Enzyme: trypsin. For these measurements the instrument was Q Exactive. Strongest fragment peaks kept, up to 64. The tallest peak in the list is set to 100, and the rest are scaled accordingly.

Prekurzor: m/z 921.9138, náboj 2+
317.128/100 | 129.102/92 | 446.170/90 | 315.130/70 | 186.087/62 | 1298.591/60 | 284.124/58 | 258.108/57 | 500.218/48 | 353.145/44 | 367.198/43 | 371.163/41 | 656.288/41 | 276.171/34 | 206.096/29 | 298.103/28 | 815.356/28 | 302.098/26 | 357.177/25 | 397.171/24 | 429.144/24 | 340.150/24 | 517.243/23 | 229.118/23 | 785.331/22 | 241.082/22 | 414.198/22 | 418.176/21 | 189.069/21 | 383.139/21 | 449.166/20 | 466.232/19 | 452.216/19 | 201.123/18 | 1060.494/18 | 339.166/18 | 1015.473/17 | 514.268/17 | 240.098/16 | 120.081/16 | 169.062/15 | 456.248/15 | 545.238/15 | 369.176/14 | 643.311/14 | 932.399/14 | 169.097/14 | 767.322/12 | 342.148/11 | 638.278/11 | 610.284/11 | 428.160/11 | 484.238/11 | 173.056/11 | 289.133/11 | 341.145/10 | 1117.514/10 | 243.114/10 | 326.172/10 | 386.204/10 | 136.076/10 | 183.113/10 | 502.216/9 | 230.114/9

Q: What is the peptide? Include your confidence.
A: MGQEVPADSIGDEFKGY - 0.99

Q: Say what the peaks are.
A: 120.081 [Imm-F] | 136.076 [Imm-Y] | 189.069 [b2] | 284.124 [internal PAD] | 289.133 [a3] | 302.098 [internal GDE] | 315.130 [internal GQE] | 317.128 [b3] | 326.172 [internal EVP] | 339.166 [internal QEV-H2O] | 357.177 [internal QEV] | 367.198 [y3] | 414.198 [internal GQEV] | 418.176 [a4] | 428.160 [b4-H2O] | 429.144 [b4-NH3] | 446.170 [b4] | 449.166 [internal GDEF] | 484.238 [internal PADSI] | 514.268 [y4] | 517.243 [a5] | 545.238 [b5] | 643.311 [y5] | 815.356 [y7] | 1015.473 [y9] | 1298.591 [y12]

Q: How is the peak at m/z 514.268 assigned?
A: m/z 514.268 = y4; the last 4 residues (FKGY), charge 1+.

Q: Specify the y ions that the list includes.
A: y3, y4, y5, y7, y9 and y12.

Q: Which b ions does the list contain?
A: b2, b3, b4 and b5.

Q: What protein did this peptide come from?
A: 40S ribosomal protein S6 (AA0117_g8702, A0A4Q4NB58, Alternaria alternata), residues 32 to 48; number of other genes with the same peptide: 1.